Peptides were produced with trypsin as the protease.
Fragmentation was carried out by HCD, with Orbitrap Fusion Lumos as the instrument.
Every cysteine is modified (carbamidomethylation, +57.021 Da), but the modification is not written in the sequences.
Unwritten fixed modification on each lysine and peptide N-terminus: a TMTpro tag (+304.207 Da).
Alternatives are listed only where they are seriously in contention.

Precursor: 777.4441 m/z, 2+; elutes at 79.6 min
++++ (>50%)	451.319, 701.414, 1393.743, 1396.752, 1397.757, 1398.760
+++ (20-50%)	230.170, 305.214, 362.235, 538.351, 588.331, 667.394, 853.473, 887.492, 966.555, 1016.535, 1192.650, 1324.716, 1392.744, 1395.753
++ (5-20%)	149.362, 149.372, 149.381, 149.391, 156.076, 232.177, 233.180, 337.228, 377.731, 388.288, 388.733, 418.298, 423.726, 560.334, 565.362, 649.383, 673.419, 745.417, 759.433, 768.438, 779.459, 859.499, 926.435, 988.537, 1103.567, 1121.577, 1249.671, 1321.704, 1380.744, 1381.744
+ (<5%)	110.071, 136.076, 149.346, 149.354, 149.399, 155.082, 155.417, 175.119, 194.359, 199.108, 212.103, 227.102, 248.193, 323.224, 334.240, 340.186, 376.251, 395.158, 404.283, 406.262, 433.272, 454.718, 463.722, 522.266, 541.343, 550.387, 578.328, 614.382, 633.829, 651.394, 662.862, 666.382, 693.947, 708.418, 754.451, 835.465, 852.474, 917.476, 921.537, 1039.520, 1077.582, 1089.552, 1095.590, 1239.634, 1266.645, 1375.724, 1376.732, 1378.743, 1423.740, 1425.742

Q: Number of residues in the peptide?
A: Residue count: 8.

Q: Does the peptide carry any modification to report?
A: No, none to report.

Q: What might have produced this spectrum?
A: GPELWESK
Est. probability: 0.99
Lower-ranked matches: nothing close

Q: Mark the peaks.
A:
ion	m/z
intact tag	305.214
a1	334.240
internal PEL	340.186
b1	362.235
y1	451.319
y2	538.351
a3	560.334
b3	588.331
y3-18	649.383
y3	667.394
a4	673.419
b4	701.414
precursor-18^2+	768.438
y4-18	835.465
y4	853.473
a5	859.499
b5	887.492
y5	966.555
a6	988.537
b6	1016.535
y6-18	1077.582
y6	1095.590
b7	1103.567
y7	1192.650